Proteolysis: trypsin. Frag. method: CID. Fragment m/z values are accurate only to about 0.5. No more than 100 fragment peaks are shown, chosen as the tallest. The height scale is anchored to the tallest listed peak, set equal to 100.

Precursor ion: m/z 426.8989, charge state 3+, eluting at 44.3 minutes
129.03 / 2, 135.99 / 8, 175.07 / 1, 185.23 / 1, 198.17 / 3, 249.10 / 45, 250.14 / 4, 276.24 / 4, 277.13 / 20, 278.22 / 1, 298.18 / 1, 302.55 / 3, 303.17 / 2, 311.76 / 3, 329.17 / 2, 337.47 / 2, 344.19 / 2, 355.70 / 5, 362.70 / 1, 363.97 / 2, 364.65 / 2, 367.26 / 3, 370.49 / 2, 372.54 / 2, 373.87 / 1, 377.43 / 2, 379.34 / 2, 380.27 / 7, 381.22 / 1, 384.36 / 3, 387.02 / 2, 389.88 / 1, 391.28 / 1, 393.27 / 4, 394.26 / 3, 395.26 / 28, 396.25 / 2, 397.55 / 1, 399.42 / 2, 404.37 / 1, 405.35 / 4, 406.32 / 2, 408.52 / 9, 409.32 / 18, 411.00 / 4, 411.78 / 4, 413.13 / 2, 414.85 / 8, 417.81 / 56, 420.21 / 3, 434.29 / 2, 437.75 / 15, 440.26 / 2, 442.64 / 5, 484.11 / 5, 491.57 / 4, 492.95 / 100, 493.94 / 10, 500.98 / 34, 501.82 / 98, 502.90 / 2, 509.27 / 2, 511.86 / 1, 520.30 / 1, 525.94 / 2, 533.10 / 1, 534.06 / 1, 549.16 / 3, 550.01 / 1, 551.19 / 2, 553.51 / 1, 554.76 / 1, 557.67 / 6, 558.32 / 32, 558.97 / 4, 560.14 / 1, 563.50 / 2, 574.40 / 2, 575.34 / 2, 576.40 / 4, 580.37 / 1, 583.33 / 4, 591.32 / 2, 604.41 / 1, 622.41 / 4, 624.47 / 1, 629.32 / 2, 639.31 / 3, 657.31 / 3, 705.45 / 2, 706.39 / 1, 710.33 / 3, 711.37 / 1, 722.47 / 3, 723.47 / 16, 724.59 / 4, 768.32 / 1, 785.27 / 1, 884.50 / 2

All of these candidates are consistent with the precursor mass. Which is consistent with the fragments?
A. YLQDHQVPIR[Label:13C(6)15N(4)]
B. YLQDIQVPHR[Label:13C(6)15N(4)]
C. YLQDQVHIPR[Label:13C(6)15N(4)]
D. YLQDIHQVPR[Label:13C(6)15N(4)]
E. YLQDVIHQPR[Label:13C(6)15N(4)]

Candidate A.

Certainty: very strong
Explained peaks: 249.10 is a2 | 277.13 is b2 | 311.76 is y5^2+ | 380.27 is y6^2+ | 393.27 is b6^2+ | 395.26 is y3 | 396.25 is y3 iso1 | 405.35 is b3 | 437.75 is y7^2+ | 492.95 is y8-H2O^2+ | 501.82 is y8^2+ | 558.32 is y9^2+ | 622.41 is y5 | 657.31 is b5